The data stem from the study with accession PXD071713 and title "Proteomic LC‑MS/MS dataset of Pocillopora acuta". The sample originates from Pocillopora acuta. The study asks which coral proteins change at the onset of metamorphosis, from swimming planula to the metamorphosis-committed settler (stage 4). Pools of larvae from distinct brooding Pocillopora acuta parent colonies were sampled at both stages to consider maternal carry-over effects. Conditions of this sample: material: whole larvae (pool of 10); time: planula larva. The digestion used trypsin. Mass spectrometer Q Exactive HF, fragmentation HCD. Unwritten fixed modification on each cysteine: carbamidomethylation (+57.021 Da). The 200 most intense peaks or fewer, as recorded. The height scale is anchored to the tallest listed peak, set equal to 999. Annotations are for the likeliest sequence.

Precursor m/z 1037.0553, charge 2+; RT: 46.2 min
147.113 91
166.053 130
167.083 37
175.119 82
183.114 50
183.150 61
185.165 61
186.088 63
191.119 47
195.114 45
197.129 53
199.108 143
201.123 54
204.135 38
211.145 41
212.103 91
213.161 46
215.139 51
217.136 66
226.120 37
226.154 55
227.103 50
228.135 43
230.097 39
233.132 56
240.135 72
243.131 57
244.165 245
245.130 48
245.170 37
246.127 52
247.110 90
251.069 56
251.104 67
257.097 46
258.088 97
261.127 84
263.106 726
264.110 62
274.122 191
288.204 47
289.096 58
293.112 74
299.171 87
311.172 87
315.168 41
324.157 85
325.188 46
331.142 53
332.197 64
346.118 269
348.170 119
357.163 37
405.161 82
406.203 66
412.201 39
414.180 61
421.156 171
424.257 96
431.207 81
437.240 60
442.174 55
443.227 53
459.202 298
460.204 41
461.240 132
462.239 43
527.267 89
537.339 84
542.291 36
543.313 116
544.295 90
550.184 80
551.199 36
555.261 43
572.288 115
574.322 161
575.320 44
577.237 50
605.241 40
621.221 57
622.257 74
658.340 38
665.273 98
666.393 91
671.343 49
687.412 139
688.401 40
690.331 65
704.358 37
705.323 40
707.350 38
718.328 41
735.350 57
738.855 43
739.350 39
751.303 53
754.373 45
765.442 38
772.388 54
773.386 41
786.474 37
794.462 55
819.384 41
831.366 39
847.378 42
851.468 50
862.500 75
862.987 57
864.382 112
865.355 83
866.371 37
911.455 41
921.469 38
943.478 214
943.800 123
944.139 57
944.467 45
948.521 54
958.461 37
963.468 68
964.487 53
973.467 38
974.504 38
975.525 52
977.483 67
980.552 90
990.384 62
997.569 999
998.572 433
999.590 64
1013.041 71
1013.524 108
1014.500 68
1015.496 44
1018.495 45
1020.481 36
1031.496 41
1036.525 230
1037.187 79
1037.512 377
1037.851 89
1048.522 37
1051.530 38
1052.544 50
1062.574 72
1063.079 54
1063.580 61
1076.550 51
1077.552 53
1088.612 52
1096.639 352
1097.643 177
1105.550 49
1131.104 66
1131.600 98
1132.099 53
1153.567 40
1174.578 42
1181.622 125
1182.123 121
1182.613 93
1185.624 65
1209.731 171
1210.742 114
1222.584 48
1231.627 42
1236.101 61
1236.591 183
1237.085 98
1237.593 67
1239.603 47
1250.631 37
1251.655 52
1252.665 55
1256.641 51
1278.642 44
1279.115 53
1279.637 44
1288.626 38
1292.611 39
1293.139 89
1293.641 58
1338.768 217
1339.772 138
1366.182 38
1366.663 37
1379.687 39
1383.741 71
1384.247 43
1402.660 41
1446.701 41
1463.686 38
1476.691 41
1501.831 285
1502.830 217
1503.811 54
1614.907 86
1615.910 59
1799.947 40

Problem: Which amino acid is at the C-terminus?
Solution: Lysine, i.e. K.

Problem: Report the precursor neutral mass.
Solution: 2072.096 Da = 2 × (m/z − 1.00728).

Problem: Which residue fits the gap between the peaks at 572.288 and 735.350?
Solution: The spacing comes out at 163.062. That corresponds to tyrosine (Y), residue mass 163.063.

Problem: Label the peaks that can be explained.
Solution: y1 = 147.113; y2 = 204.135; a2 = 246.127; b2 = 274.122; GQL internal = 299.171; VPN internal = 311.172; y3-NH3 = 315.168; b3 = 331.142; y3 = 332.197; CGQ internal = 346.118; IVPN internal = 424.257; a4 = 431.207; b4-NH3 = 442.174; y4-H2O = 443.227; b4 = 459.202; b4 M+1 = 460.204; y4 = 461.240; GQLY internal = 462.239; PNVLL internal = 537.339; a5 = 544.295; b5-NH3 = 555.261; b5 = 572.288; y5 = 574.322; y5 M+1 = 575.320; y6 = 687.412; b6-NH3 = 718.328; b6 = 735.350; y7 = 786.474; b7-NH3 = 847.378; y15-H2O++ = 862.987; b7 = 864.382; b8 = 977.483; y9-NH3 = 980.552; y9 = 997.569; y9 M+1 = 998.572; b9 = 1076.550; b9 M+1 = 1077.552; y10 = 1096.639; y10 M+1 = 1097.643; y11 = 1209.731; y11 M+1 = 1210.742; y12 = 1338.768; y12 M+1 = 1339.772; y13 = 1501.831; y13 M+1 = 1502.830; y14 = 1614.907; y14 M+1 = 1615.910

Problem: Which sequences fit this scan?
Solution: LCGQLYEIVPNVLLEQGK, probability 99%